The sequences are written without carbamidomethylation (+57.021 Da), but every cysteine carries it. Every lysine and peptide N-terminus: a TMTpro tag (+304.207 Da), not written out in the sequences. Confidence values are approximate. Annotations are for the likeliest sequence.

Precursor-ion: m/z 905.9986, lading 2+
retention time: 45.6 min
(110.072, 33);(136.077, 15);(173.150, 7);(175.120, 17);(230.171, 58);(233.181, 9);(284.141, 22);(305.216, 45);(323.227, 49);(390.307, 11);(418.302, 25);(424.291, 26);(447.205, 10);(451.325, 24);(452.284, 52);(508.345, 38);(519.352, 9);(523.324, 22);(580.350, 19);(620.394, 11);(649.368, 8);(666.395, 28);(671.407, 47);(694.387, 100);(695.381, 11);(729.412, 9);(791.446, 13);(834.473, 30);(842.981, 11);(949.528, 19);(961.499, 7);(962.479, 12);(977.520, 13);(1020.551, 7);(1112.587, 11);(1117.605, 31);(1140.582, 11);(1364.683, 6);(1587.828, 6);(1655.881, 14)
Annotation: 694.387: b(4), 452.284: b(1), 671.407: y(3), 305.216: cleaved tag, 508.345: y(2), 1117.605: y(6), 834.473: y(4), 666.395: a(4), 424.291: a(1), 451.325: y(1), 523.324: b(2), 284.141: internal PW, 949.528: a(6), 580.350: b(3), 136.077: imm Y, 977.520: b(6), 791.446: b(5), 1112.587: a(7), 1140.582: b(7), 447.205: internal PWY, 1020.551: y(5)
Candidate: FAGNPWYYGK, 99%
Modified residues: only the fixed ones; Molecular formula: C76[13C]14H125N15[15N]4O20; Calculated monoisotopic mass: 1809.9699 Da

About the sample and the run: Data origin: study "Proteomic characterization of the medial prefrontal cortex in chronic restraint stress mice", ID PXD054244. The sample was prepared from Mus musculus. The peptides come from proteins digested with trypsin. Mass spectrometer used: Orbitrap Fusion Lumos.